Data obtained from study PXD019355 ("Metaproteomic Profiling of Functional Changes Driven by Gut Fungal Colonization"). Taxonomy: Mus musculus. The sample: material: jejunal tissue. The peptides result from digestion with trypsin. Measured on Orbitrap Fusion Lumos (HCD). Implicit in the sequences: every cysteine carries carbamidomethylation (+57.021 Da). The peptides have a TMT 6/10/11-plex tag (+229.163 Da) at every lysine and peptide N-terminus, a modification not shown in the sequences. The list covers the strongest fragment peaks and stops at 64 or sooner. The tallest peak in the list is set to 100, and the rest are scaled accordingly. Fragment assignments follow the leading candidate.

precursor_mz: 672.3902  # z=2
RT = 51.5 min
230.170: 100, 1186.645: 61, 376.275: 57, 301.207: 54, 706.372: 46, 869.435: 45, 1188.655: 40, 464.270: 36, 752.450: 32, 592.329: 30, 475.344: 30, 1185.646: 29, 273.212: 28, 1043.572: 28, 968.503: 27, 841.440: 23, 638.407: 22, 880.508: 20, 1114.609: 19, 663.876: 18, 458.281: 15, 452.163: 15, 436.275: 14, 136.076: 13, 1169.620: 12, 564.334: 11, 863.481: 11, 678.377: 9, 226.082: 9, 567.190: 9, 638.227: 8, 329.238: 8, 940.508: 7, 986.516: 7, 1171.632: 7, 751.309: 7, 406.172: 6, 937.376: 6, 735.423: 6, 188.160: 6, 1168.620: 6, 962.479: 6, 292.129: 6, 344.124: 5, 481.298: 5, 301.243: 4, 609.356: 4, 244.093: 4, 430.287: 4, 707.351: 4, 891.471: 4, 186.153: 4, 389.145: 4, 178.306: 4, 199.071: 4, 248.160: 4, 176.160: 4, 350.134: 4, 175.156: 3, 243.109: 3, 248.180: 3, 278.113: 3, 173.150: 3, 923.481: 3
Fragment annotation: {"376.275": "y1+", "475.344": "y2+", "638.407": "y3+", "752.450": "y4+", "880.508": "y5+", "1043.572": "y6+", "301.207": "b1+", "464.270": "b2+", "592.329": "b3+", "706.372": "b4+", "869.435": "b5+", "968.503": "b6+", "735.423": "y4-NH3+", "863.481": "y5-NH3+", "273.212": "a1+", "436.275": "a2+", "564.334": "a3+", "678.377": "a4+", "841.440": "a5+", "940.508": "a6+", "663.876": "precursor-NH3++", "243.109": "internal QN", "278.113": "internal NY", "292.129": "internal YQ", "406.172": "internal YQN", "136.076": "immonium Y", "230.170": "whole tag"}
Peptide matches:
#1 AYQNYVK (confidence 99%)
PTMs: only the fixed ones | Precursor error: +0.6 ppm | Backbone bonds with an ion: 6 of 6 | Protein: Neprilysin (Mme, Q61391) | Stretches of unproven order: none